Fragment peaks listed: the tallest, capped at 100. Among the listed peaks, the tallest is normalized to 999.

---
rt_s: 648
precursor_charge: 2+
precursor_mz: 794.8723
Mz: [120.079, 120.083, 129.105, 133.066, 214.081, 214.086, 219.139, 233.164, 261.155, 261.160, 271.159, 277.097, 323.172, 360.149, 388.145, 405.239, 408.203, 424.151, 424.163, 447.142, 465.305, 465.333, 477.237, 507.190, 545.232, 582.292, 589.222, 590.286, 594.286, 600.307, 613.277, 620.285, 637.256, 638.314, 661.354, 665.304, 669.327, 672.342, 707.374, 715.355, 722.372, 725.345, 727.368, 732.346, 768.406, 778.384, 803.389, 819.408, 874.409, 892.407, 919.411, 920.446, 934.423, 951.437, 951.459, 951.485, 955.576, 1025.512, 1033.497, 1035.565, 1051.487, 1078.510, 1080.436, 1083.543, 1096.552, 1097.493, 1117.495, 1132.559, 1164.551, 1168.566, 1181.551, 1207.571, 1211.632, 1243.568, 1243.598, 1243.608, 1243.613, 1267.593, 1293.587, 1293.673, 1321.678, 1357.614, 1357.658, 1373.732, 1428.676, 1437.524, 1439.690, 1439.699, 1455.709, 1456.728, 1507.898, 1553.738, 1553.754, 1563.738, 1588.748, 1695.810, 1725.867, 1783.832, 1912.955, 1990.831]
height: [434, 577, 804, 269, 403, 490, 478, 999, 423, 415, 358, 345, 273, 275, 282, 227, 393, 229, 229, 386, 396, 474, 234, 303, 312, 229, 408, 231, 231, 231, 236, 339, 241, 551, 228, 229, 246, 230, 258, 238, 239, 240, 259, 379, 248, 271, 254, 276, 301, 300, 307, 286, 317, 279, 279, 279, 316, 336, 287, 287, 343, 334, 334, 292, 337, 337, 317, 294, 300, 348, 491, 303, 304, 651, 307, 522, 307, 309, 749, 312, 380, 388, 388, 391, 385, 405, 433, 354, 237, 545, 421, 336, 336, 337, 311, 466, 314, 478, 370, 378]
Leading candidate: LFM(ox)ETSAKTSMNVN
Confidence in the match: secure
Other possibilities: -
Modifications: oxidation on M3
Formula: C66H109N17O24S2
Monoisotopic mass: 1587.7273 Da
Cleavages seen: 7 of 13
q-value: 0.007
Order not shown by the fragments: L1-F2, E4-T5, S6-K8, S10-M11, V13-N14
Peaks accounted for: 665.304 y6, 951.459 y9, 1181.551 y11, 261.160 b2, 408.203 b3, 1025.512 b9, 1243.568 b11, 1357.614 b12, 934.423 y9-NH3, 620.285 b5-H2O, 613.277 b11-H2O^2+, 233.164 a2, 1588.748 p, 120.079 immonium F

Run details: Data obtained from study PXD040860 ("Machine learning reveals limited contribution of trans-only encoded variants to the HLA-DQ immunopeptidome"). Organism of origin: Homo sapiens. Experimental condition: run type: fraction series; strain: IHW09090; material: HLA-homozygous B lymphoblastoid cells; medium: RPMI with 15% fetal bovine serum and sodium pyruvate; extract: HLA-DQ-bound peptides (SPVL3 antibody affinity eluate); fraction: RP-HPLC fraction 21. Enzyme field: none; sample not digested. Mass spectrometer used: TripleTOF 5600.